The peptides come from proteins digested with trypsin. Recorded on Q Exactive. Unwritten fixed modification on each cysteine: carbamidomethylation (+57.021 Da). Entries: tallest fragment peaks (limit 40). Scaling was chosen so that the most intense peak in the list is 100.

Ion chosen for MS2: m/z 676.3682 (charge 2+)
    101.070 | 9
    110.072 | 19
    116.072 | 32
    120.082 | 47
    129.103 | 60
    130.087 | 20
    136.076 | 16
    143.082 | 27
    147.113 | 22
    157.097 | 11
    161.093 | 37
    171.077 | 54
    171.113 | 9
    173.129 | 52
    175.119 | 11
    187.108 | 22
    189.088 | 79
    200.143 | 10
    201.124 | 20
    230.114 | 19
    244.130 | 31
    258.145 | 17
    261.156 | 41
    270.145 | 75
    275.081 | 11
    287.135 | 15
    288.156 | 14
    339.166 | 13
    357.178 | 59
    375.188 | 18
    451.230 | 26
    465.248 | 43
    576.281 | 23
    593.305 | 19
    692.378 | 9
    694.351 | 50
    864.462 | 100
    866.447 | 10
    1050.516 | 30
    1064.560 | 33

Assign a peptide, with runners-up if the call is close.
STVSIGLTQGFNK
Reliability: very strong, 99%
Also possible: none close

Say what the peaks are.
ion	m/z
immonium Q	101.070
immonium F	120.082
y1-H2O	129.103
y1-NH3	130.087
y1	147.113
a2	161.093
b2-H2O	171.077
int IG	171.113
int TV-CO	173.129
int VS	187.108
b2	189.088
int TV	201.124
int TQ	230.114
y2-NH3	244.130
int SIG	258.145
y2	261.156
b3-H2O	270.145
int TQG	287.135
b3	288.156
y6-NH3^2	339.166
b4-H2O	357.178
b4	375.188
y4	465.248
y5-NH3	576.281
y5	593.305
y6	694.351
y8	864.462

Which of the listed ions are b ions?
b2, b3 and b4.

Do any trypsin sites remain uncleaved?
Count: 0.

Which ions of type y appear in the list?
y1, y2, y4, y5, y6 and y8.